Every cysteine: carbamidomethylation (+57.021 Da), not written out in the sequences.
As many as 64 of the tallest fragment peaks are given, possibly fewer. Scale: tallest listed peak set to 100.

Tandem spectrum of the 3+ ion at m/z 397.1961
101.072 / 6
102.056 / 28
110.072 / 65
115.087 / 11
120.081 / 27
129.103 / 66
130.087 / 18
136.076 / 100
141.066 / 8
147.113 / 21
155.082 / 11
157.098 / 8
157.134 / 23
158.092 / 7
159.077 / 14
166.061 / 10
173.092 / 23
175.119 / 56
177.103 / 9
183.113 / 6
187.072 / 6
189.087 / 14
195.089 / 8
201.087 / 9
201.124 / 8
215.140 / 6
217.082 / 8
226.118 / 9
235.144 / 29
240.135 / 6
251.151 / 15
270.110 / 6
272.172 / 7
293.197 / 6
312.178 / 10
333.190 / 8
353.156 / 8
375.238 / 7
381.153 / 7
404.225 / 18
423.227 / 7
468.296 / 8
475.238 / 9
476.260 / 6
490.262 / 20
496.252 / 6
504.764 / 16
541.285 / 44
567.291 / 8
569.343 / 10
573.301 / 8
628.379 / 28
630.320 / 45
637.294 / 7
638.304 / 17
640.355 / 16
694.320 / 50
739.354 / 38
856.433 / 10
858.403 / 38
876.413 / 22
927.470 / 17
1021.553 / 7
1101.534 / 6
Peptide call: AEIHTYYHR
How sure: confident, 99%
Alternatives: none in contention
Formula: C54H76N16O15; Theoretical neutral mass: 1188.5676 Da; Mass error: -1.0 ppm; Cleavages seen: 7 of 8
Ions assigned: 175.119 y1; 312.178 y2; 475.238 y3; 638.304 y4; 739.354 y5; 876.413 y6; 201.087 b2; 226.118 b4^2; 158.092 y1-17; 858.403 y6-18; 173.092 a2; 102.056 E immonium; 110.072 H immonium; 136.076 Y immonium

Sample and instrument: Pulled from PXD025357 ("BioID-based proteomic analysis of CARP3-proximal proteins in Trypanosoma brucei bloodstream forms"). Sample from Trypanosoma brucei. Conditions of this sample: material: cells; time: bloodstream form. Enzymatic digestion was performed using trypsin. Note that the instrument was Q Exactive. The software merged each recognised isotope cluster into one peak at charge 1.